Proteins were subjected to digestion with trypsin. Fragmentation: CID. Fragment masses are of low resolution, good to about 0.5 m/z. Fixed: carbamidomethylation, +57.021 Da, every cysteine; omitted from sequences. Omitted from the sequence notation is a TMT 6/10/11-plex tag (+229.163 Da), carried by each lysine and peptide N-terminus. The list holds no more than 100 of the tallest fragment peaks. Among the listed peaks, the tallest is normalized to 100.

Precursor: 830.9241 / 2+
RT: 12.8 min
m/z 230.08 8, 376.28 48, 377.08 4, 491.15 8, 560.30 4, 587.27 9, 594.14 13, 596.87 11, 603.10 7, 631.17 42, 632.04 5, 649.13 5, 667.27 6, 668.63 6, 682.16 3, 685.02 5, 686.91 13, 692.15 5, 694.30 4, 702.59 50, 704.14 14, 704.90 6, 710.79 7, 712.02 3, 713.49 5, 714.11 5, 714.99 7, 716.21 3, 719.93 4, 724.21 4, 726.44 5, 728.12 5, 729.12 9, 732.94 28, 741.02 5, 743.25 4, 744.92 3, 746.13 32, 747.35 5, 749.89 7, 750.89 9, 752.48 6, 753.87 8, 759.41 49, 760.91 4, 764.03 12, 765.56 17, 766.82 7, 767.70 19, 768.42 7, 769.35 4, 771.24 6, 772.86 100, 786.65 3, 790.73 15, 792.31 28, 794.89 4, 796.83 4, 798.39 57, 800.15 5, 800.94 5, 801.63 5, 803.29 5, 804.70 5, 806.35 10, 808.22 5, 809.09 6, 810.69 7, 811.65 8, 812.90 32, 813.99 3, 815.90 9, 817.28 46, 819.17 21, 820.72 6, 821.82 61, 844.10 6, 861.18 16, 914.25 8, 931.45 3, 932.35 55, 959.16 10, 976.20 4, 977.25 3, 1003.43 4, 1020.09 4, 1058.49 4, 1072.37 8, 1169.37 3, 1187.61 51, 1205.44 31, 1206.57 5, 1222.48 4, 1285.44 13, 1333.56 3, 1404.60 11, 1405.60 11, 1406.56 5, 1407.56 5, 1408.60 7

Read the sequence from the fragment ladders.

Precursor (2+) at m/z 830.9241: neutral mass 1659.834 Da.

The y-ion series, read from the C-terminus, with a start of 19.018 (water plus a proton):
y1 376.28: +357.26 = K(+229.16)
y2 491.15: +114.87 = D
y4 729.12: +237.97 = a gap that fits H + T (order open)
y6 959.16: +230.04 = a gap that fits D + D, or E + T, or M + V (order open)
Interval from the last y ion to the full peptide (MH+): 701.68 = a gap that fits D + K(+229.16), after taking off the terminal +229.16 (order open)

b series (read from the N-terminus; start 1.007, a proton):
b1 587.27: +586.26 = K(+229.16) with the terminal +229.16
b2 702.59: +115.32 = D
b3 817.28: +114.69 = D
b4 932.35: +115.07 = D
b5 1003.43: +71.08 = A
b? 1285.44: +282.01 = a gap, left open
How far from the last b ion to MH+ minus water? 357.39 = K(+229.16)

Across the two ladders, b 1003.43 to the complement of y 491.15: 167.27 = a gap, left open

From these steps alone: KDDDA[gap 167.27]DK.

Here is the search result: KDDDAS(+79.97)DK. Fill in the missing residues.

The gap of 167.27 is S(+79.97), calculated 166.998.
Peptide mass: 1659.833 Da (calculated).

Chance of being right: 0.99
Explained peaks: 376.28 y1; 491.15 y2; 560.30 y3-H3PO4; 587.27 b1; 594.14 b7-H3PO4++; 631.17 y4-H3PO4; 632.04 y4-H3PO4 isotope; 702.59 b2; 729.12 y4; 746.13 y5-H3PO4; 817.28 b3; 821.82 parent-H2O++; 861.18 y6-H3PO4; 914.25 b4-H2O; 932.35 b4; 959.16 y6; 976.20 y7-H3PO4; 977.25 y7-H3PO4 isotope; 1003.43 b5; 1072.37 b6-H3PO4; 1187.61 b7-H3PO4; 1285.44 b7